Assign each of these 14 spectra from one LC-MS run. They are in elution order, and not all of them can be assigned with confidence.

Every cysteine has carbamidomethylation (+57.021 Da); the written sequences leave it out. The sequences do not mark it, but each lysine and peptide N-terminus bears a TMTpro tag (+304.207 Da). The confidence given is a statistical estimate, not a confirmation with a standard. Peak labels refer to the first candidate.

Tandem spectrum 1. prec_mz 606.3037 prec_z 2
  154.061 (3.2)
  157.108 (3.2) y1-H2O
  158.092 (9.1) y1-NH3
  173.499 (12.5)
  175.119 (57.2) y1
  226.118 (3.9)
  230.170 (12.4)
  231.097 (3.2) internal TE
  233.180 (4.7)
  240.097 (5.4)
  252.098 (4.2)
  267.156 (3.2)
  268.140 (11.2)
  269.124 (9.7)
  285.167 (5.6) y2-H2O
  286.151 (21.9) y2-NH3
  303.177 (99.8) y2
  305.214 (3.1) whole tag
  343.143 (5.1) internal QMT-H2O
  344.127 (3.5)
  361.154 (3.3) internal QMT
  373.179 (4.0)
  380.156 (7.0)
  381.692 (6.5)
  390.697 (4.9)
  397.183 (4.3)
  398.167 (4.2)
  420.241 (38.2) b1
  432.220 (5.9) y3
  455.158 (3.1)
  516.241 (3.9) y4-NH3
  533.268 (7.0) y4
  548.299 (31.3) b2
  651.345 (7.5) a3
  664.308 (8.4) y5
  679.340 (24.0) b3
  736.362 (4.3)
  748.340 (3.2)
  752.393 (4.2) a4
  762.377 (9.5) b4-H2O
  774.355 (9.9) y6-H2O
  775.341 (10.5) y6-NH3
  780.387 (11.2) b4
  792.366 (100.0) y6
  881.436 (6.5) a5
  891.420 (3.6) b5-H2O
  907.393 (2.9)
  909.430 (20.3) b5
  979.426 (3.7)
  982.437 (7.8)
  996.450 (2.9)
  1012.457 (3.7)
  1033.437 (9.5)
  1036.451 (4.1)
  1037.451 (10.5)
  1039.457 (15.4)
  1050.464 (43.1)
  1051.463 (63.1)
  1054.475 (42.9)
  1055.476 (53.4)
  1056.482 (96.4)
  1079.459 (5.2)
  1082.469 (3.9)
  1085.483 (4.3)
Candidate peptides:
- DQMTEQR (99%)

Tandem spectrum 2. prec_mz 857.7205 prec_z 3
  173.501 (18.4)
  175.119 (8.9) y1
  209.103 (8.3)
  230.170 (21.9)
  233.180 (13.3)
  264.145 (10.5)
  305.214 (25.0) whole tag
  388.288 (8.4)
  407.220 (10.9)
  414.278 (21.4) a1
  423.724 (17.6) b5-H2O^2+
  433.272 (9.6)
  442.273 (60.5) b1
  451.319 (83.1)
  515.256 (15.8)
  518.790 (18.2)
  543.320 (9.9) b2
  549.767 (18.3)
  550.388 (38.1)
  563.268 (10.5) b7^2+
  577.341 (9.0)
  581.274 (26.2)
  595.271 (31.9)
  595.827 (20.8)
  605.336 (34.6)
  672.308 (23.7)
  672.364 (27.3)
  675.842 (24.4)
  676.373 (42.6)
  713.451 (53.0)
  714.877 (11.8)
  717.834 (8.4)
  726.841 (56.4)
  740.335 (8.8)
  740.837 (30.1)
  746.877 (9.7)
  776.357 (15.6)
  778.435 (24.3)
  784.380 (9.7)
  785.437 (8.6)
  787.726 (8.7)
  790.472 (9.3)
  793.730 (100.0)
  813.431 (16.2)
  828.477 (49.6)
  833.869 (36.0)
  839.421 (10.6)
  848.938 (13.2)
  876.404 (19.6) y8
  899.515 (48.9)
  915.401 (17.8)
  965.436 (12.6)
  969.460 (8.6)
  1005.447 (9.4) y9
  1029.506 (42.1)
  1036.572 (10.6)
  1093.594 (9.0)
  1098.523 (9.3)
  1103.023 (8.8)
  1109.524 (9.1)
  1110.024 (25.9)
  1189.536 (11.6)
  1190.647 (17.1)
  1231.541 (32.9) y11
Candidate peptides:
- HTYGTM(ox)NSQPEEGEEESGLR (90%)

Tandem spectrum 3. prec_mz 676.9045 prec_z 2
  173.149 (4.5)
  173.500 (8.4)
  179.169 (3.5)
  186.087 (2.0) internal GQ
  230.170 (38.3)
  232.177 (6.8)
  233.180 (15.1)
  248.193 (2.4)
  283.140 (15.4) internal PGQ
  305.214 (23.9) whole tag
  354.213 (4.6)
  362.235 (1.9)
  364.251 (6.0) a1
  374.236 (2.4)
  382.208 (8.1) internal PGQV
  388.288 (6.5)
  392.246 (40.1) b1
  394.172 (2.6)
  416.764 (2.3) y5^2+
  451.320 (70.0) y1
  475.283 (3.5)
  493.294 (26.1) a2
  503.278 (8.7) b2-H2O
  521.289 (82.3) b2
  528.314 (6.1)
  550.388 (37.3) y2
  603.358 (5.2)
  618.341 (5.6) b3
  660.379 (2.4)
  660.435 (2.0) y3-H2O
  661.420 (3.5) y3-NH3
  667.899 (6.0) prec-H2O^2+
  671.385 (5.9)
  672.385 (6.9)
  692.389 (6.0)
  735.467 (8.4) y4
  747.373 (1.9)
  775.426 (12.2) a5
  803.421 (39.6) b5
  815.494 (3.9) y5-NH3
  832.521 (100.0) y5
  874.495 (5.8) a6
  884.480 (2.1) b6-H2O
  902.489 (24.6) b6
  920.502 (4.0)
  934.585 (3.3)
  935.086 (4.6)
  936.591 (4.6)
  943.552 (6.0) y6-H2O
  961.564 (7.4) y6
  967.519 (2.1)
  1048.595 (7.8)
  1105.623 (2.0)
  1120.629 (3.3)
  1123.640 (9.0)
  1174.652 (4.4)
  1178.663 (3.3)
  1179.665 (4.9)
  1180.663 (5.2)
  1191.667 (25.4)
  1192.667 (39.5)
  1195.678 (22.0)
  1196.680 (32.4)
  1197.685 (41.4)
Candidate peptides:
- SEPGQVK (60%)

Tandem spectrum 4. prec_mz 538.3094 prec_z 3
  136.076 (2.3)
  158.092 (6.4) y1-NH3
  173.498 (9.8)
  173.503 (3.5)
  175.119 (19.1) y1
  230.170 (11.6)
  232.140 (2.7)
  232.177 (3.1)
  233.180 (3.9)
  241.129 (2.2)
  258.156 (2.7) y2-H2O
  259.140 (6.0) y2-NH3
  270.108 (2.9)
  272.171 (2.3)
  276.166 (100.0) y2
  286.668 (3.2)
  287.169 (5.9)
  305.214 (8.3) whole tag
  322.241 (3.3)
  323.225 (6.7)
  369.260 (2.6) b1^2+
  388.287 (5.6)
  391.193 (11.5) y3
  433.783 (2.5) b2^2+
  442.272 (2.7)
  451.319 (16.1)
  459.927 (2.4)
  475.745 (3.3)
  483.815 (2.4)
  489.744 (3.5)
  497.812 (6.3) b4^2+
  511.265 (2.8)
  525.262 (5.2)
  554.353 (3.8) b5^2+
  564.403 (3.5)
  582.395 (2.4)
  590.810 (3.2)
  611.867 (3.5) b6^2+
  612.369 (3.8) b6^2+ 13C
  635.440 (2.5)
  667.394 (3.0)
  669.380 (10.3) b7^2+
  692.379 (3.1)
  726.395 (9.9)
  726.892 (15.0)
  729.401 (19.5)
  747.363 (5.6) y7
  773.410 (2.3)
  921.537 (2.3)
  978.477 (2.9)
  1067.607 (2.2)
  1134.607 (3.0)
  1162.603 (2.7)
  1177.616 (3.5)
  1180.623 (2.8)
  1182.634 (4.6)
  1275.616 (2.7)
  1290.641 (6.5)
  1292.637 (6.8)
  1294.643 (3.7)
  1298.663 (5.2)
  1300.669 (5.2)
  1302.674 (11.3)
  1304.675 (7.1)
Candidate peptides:
- KEGALDDTR (95%)

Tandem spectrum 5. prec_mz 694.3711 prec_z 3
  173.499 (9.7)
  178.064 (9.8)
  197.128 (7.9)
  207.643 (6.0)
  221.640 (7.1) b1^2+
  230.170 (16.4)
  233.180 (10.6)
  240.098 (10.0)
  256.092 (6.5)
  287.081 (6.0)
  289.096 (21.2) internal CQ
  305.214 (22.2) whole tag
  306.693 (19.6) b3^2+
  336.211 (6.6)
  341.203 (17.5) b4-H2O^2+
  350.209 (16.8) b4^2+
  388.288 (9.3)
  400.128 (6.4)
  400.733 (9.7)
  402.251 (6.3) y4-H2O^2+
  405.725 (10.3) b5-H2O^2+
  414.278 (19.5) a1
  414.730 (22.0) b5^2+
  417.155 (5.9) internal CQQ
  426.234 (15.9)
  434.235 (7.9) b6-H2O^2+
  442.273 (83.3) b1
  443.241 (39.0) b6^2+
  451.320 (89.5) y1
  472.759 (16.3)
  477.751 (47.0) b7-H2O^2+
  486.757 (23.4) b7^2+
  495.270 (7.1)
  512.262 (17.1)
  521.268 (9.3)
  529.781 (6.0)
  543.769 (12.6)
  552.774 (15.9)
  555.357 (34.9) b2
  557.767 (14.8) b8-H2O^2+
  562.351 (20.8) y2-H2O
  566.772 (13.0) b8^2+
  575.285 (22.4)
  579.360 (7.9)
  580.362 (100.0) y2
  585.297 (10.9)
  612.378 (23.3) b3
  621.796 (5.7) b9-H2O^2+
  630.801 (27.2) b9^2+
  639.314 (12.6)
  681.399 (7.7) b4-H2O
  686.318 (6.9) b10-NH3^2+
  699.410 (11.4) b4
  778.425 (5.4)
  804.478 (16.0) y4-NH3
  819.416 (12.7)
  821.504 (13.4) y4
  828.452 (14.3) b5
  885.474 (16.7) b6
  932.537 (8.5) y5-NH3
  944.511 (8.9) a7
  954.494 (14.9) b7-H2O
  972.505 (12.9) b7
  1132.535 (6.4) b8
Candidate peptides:
- HLGSEGSCQQLEK (99%)

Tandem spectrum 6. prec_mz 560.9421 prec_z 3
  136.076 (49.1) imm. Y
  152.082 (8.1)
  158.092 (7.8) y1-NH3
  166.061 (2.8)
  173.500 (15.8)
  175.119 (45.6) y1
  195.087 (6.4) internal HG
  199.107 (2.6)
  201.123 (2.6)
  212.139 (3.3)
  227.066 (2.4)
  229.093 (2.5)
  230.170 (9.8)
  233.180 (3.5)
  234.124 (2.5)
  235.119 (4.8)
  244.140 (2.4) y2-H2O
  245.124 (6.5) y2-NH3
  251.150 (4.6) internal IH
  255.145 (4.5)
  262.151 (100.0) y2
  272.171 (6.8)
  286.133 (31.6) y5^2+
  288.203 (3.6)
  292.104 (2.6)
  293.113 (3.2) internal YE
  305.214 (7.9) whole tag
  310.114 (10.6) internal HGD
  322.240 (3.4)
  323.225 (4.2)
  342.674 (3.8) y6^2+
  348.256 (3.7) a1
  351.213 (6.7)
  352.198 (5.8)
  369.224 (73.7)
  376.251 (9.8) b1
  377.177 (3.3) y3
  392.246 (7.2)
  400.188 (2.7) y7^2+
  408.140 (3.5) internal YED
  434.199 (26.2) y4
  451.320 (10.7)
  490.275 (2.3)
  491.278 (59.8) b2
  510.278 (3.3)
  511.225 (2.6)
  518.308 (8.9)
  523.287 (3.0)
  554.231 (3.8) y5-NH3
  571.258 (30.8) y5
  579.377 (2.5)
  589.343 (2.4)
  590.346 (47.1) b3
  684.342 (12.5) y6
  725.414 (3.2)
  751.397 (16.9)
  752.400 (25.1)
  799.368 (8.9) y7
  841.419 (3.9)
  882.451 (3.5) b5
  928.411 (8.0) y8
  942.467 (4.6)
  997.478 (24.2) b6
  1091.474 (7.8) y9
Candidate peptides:
- ADVYEDIHGDSR (99%)

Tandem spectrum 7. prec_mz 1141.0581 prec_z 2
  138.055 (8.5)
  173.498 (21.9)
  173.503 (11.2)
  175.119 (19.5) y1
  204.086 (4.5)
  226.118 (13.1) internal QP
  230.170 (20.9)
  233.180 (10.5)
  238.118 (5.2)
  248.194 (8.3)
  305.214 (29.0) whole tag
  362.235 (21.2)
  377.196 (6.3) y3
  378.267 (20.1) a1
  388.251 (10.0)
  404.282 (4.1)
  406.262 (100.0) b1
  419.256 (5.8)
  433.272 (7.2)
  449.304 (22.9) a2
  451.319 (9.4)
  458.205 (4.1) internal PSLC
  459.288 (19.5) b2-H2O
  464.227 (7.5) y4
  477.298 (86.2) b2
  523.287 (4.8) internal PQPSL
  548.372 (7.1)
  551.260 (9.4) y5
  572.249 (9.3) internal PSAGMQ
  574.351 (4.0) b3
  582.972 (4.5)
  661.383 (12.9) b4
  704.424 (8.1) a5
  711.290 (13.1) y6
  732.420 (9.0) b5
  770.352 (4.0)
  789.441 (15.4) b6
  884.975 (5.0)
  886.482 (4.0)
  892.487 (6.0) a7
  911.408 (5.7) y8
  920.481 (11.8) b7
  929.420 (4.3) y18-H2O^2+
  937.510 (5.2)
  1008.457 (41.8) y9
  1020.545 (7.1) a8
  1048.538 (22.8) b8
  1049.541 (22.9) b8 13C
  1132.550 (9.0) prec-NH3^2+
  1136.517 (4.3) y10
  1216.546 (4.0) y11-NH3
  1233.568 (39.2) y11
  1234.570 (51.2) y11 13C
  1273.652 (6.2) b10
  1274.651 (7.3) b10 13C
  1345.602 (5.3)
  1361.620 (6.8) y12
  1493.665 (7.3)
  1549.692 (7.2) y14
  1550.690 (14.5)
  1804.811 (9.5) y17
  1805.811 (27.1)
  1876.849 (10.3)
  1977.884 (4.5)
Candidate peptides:
- TAPSAGMQPQPSLCSSAMR (99%)

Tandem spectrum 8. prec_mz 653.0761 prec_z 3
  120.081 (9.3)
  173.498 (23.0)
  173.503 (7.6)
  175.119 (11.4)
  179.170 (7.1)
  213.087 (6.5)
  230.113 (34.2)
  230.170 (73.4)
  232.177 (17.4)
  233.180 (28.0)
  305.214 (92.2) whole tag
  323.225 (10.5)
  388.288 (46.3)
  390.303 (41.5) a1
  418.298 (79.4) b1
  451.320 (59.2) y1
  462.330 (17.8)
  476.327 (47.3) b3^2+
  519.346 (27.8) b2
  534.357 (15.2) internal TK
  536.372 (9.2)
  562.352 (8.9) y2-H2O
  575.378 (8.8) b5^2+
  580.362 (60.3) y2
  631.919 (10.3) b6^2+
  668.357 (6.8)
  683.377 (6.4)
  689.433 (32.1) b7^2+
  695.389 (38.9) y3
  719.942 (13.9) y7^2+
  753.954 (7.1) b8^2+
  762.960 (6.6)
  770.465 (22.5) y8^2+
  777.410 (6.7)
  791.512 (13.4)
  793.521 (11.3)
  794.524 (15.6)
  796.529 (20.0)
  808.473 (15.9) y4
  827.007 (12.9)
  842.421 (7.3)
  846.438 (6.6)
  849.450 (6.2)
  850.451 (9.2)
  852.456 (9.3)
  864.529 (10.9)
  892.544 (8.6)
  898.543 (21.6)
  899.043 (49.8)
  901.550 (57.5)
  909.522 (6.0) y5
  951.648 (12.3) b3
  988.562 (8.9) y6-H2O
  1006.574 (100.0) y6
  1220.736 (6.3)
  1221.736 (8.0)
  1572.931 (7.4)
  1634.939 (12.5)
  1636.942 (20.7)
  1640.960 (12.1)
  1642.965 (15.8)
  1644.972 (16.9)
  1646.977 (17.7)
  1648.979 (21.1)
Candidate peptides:
- ITKPTIDEK (99%)

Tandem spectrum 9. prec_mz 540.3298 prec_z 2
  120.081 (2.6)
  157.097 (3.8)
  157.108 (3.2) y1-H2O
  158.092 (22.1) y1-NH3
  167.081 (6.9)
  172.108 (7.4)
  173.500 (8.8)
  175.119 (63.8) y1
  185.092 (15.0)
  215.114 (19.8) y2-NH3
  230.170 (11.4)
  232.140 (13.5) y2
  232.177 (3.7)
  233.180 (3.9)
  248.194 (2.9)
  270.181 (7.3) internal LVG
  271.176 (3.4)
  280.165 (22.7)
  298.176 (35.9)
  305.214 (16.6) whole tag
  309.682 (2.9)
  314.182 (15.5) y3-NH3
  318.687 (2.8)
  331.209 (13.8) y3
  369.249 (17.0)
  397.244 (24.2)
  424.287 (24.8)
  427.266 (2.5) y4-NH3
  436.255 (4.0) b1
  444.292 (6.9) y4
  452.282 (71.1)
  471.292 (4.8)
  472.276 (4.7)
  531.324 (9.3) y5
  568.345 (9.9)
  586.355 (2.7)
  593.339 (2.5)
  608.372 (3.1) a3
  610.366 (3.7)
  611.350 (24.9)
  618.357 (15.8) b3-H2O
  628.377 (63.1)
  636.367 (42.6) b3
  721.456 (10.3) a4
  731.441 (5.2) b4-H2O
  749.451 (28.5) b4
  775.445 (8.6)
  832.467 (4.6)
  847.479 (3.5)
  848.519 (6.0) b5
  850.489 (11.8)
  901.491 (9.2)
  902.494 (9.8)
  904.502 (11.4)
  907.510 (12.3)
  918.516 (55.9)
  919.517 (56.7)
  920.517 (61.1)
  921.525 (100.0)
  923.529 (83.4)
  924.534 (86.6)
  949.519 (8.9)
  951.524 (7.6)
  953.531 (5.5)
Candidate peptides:
- MLSLVGR (95%)

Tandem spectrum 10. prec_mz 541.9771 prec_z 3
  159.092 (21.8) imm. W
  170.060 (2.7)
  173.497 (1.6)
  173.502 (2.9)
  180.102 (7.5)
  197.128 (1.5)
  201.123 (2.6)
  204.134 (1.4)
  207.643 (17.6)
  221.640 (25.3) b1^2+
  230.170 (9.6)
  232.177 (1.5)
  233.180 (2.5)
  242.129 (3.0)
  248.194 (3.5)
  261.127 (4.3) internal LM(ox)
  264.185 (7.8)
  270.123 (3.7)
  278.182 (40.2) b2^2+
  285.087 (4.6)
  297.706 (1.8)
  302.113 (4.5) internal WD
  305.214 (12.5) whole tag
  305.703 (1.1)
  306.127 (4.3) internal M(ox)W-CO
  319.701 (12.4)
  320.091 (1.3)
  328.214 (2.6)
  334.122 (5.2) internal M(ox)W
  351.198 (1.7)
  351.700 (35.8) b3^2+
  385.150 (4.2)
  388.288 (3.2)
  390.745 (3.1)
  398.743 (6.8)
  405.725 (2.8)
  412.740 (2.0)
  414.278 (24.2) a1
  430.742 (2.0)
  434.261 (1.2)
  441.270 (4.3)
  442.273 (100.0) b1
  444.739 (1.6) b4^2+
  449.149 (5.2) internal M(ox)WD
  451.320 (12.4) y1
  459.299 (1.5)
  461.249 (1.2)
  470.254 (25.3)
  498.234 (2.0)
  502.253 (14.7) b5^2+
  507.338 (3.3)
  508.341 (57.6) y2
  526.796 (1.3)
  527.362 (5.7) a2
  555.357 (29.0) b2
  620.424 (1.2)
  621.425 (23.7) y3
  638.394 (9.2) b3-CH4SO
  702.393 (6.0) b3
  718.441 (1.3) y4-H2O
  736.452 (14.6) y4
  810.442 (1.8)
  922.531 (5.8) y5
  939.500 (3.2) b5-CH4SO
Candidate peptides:
- HLM(ox)WDLGK (99%)

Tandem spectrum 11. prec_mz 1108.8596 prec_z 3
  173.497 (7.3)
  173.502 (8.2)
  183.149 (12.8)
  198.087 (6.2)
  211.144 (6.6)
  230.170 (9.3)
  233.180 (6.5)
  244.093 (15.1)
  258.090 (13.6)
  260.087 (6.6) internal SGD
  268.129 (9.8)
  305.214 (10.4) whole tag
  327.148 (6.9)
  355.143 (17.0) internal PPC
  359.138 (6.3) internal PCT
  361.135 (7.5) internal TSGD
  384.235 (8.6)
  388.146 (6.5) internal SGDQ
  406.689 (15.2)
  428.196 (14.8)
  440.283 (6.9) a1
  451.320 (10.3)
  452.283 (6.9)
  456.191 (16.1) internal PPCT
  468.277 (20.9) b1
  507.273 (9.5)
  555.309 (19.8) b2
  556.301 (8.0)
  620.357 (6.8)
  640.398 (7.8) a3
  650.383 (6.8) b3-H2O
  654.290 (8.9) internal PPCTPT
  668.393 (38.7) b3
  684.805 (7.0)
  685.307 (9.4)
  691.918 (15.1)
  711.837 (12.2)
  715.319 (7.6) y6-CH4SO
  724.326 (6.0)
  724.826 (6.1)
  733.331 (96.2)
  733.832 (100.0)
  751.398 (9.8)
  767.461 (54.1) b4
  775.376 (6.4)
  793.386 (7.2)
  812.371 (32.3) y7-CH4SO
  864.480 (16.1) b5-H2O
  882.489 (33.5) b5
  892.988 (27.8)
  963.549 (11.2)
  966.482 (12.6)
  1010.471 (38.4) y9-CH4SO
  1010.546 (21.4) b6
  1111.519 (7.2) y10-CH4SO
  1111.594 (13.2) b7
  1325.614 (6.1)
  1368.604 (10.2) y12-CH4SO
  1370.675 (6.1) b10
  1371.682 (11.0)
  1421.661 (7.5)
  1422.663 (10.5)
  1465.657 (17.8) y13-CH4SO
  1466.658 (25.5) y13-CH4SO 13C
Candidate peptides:
- YSLVDQTSGDQSPLPPCTPTPPCAEM(ox)R (85%)

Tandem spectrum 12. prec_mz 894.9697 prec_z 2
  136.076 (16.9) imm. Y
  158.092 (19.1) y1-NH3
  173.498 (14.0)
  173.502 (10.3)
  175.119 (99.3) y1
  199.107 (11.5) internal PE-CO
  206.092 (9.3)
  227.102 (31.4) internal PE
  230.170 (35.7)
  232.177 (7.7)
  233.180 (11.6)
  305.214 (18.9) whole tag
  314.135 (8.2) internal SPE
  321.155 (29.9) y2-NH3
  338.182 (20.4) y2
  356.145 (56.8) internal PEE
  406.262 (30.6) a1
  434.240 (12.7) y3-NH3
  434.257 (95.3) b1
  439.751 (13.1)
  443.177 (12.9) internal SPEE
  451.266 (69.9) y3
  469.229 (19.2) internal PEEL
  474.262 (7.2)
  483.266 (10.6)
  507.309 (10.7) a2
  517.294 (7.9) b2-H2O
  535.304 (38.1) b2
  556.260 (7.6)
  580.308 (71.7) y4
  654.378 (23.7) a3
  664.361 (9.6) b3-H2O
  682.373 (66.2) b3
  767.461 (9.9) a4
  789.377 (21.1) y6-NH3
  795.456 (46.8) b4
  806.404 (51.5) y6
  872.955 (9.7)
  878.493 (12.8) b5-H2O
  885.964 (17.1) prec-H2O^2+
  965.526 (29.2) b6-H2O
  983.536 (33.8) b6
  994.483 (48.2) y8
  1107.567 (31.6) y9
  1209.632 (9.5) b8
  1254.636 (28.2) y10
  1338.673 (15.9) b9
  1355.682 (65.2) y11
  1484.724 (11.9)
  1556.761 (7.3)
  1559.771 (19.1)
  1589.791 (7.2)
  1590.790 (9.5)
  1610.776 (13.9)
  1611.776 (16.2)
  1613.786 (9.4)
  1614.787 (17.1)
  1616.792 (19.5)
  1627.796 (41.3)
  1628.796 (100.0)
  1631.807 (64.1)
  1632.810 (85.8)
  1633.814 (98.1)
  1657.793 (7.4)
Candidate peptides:
- ETFLTSPEELYR (99%)

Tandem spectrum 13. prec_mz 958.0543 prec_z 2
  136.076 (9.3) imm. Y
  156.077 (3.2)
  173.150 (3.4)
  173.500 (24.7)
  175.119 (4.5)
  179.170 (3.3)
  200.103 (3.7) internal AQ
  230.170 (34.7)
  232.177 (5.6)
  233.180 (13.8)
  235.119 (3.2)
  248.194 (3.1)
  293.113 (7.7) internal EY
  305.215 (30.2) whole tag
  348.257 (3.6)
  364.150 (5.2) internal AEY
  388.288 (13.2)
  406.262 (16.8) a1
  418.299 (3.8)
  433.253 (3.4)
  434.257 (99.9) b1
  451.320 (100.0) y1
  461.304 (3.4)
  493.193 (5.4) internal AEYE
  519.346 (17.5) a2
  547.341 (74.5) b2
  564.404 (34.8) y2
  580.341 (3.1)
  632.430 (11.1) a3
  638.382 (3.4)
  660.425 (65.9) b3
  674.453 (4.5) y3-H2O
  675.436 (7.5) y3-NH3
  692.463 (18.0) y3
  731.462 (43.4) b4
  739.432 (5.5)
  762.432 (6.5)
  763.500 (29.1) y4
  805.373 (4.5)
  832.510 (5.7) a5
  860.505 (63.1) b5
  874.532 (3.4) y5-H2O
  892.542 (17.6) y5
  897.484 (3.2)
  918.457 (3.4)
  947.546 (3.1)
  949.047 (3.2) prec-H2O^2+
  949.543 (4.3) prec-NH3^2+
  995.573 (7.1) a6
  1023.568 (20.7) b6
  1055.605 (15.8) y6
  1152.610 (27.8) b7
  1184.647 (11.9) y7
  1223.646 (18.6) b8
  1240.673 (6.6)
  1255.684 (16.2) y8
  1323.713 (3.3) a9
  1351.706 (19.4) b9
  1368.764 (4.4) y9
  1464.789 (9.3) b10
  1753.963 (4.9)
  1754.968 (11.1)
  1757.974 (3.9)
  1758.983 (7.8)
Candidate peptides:
- EIIAEYEAQIK (99%)

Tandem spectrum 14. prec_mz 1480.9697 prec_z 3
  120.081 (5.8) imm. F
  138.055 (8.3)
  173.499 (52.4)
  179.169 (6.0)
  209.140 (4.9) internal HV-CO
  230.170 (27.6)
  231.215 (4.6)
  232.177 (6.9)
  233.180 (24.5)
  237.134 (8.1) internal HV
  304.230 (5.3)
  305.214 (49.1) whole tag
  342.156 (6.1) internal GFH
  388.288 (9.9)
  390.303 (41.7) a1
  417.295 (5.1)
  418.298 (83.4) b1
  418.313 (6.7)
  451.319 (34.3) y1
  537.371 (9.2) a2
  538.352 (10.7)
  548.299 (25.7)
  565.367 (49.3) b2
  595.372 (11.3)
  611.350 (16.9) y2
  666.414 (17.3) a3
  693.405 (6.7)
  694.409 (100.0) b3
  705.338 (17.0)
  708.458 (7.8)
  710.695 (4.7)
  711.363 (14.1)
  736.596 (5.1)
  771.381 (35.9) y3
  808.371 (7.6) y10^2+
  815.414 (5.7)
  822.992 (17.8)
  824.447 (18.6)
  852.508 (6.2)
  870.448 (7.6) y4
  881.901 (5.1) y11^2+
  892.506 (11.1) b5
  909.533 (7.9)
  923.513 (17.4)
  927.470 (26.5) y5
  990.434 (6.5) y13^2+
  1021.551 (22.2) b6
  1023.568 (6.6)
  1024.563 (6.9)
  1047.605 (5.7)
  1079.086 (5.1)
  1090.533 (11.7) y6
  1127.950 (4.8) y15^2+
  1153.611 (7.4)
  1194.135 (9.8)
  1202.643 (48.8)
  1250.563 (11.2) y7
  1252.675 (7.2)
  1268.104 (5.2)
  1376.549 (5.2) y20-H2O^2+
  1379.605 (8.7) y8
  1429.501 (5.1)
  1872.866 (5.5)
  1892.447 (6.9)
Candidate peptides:
- LFEPTECGNGYVEAGEECDCGFHVECYGVCCK (99%)

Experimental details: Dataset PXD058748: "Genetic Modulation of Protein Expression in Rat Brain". Taxonomy: Rattus norvegicus. Sample details: material: whole brain. Enzyme used for proteolysis: trypsin. Acquisition: HCD on Orbitrap Fusion.